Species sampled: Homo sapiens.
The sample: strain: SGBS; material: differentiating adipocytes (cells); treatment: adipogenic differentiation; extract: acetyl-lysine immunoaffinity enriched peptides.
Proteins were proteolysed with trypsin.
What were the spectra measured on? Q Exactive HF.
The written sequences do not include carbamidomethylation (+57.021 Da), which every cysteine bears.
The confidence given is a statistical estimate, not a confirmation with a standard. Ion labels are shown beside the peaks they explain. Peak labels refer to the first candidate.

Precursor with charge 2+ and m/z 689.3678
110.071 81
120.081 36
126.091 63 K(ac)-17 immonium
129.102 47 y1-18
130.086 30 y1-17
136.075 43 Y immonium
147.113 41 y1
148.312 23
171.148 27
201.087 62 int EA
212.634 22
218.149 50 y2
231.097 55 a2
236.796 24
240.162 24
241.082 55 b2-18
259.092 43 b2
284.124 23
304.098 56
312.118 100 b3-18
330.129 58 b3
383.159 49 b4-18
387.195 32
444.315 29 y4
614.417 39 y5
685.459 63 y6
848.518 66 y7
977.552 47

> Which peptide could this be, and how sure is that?
#1 EEAAEYAK[Acetyl]LLAK, probability 99%